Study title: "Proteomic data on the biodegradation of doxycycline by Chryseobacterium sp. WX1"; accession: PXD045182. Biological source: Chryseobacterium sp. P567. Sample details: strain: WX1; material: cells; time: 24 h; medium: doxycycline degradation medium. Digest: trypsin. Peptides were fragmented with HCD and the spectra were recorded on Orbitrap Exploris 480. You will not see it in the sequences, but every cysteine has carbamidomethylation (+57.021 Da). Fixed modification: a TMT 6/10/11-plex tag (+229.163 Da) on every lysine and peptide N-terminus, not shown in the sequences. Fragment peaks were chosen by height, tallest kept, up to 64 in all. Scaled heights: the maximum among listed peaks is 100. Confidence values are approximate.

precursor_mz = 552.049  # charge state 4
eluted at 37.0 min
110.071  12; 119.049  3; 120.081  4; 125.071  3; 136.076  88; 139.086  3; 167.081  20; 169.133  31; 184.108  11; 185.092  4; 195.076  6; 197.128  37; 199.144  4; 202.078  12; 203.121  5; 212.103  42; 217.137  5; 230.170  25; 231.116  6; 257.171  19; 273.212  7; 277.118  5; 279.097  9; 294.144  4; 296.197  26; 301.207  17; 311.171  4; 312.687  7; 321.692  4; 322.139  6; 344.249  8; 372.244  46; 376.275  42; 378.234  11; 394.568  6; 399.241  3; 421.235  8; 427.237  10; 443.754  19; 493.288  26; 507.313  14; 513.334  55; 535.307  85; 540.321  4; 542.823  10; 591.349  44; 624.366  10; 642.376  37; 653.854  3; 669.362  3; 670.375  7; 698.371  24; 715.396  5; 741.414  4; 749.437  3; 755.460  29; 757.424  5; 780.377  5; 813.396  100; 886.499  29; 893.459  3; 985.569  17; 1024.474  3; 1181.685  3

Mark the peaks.
y1 at 376.275; y2 at 513.334; y2(2+) at 257.171; y3 at 642.376; y3(2+) at 321.692; y4 at 755.460; y4(2+) at 378.234; y5 at 886.499; y5(2+) at 443.754; y6 at 985.569; y6(2+) at 493.288; y7(2+) at 542.823; y8 at 1181.685; y8(2+) at 591.349; y8(3+) at 394.568; b1 at 301.207; b2 at 372.244; b3 at 535.307; b4 at 698.371; b5 at 813.396; y3-18 at 624.366; y3-18(2+) at 312.687; a1 at 273.212; a2 at 344.249; a3 at 507.313; a4 at 670.375; internal PV-28 at 169.133; internal PN-28 at 184.108; internal PV at 197.128; internal VV at 199.144; internal VM-28 at 203.121; internal PN at 212.103; internal VM at 231.116; internal YD at 279.097; internal PVV at 296.197; internal NPV at 311.171; internal PVVM at 427.237; internal PVVML at 540.321; internal PVVMLE at 669.362; imm H at 110.071; imm Y at 136.076; tag ion at 230.170

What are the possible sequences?
  AAYYDPNPVVMLEHK [99%]

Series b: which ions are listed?
b1, b2, b3, b4 and b5.

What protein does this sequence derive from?
3-methyl-2-oxobutanoate dehydrogenase (2-methylpropanoyl-transferring) (AOB46_04665, A0A0N0ZVR5, Chryseobacterium indologenes), residues 511 to 525; it is shared, with other genes numbering 4.

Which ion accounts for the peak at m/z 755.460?
m/z 755.460: y4, the last 4 residues (LEHK), charge 1+.